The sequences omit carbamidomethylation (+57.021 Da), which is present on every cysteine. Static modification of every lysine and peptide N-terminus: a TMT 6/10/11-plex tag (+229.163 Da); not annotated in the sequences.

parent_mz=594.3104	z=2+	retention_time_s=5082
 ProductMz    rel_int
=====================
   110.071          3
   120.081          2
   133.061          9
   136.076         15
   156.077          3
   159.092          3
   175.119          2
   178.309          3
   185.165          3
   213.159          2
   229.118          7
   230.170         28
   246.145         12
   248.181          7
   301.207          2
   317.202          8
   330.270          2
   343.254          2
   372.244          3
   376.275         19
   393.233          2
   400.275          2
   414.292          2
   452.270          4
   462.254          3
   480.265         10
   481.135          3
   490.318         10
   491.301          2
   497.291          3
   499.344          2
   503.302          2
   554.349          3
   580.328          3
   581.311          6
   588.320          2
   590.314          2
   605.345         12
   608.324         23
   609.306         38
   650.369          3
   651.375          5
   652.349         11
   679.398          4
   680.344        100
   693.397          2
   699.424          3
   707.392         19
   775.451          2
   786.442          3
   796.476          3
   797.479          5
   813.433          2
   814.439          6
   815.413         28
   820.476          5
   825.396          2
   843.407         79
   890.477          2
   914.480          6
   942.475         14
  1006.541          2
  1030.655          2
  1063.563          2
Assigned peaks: y1 at 133.06 | Imm-Y at 136.08 | VL-CO internal at 185.17 | VL internal at 213.16 | y2-NH3 at 229.12 | intact tag at 230.17 | y2 at 246.15 | b1 at 317.20 | a2 at 452.27 | b2-H2O at 462.25 | b2 at 480.27 | a3 at 581.31 | b3 at 609.31 | a4 at 652.35 | b4 at 680.34 | a5 at 815.41 | b5-H2O at 825.40 | b5 at 843.41 | a6 at 914.48 | b6 at 942.48
Match: SYEAYVLN
Confidence: very high, 99%
PTMs: only the fixed ones
Explained intensity: 67%
Backbone bonds with an ion: 7 of 7
Protein match: Sodium/potassium-transporting ATPase subunit beta-1 (Atp1b1, P14094)
Location: 97-104
Taxon: Mus musculus
Neutral mass: 1186.606 Da
Residues whose order the peaks leave open: none

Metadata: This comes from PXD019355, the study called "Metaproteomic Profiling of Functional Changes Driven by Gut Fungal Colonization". This sample is of Mus musculus origin. The sample: material: jejunal tissue. Cleavage enzyme: trypsin. Recorded with HCD fragmentation (instrument: Orbitrap Fusion Lumos).